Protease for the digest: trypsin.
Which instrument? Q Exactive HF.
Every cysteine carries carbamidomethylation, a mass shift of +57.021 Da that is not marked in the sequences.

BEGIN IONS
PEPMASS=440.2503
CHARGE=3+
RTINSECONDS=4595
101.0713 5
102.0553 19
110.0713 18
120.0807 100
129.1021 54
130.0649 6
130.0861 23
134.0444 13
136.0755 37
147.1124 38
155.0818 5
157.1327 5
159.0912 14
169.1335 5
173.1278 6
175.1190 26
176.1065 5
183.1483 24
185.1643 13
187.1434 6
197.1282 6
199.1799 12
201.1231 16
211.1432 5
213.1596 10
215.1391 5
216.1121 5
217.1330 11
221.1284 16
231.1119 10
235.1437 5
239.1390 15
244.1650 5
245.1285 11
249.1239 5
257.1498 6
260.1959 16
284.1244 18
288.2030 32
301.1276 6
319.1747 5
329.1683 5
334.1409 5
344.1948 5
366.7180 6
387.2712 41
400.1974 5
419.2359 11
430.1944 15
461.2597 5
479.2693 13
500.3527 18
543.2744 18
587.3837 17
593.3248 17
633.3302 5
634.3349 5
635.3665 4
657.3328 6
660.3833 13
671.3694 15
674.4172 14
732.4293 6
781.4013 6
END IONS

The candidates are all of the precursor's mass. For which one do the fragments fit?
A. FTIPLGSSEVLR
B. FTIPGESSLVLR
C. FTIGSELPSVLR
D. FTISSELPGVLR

B, sequence FTIPGESSLVLR. Ion types: b and y; matched: 5 for A, 8 for B, 6 for C and 5 for D.

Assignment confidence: very strong, 99%
Ions assigned: 102.0553: immonium E; 120.0807: immonium F; 175.1190: y1; 221.1284: a2; 231.1119: b2-H2O; 249.1239: b2; 284.1244: internal PGE; 288.2030: y2; 344.1948: b3-H2O; 387.2712: y3; 479.2693: y9^2; 500.3527: y4; 587.3837: y5; 674.4172: y6